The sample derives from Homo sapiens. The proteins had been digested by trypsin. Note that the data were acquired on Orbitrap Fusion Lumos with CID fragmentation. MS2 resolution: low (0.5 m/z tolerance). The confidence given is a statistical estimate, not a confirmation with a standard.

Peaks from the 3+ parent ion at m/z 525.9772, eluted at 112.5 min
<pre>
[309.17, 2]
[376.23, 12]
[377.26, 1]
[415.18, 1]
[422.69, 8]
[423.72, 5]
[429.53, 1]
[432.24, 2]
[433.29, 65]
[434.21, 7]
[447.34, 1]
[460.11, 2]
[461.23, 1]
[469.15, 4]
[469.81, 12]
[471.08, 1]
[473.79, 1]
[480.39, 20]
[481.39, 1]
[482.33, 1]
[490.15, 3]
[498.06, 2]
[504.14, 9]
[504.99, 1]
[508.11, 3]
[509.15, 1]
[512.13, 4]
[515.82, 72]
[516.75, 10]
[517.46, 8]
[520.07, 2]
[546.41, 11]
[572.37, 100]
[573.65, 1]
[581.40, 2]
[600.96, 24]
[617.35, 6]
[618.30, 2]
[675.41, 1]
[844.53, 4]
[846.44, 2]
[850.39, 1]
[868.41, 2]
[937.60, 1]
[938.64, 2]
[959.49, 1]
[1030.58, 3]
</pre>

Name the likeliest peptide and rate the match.
[TMT6plex]-DMEQLLALGK[TMT6plex] (prob. 99%)

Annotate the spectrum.
y1 (376.23) | y1 13C (377.26) | y6++ (422.69) | y2 (433.29) | y2 13C (434.21) | b6++ (480.39) | b7++ (515.82) | precursor-H2O+++ (520.07) | y3 (546.41) | b8++ (572.37) | b9++ (600.96) | y4 (617.35) | y4 13C (618.30) | b5 (846.44) | b6 (959.49) | b7 (1030.58)

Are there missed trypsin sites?
The peptide contains none.

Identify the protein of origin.
ATP-dependent DNA helicase DDX11 (DDX11, Q96FC9), residues 336 to 345 (not unique: other genes encoding it, 2).

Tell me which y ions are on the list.
y1, y2, y3, y4 and y6.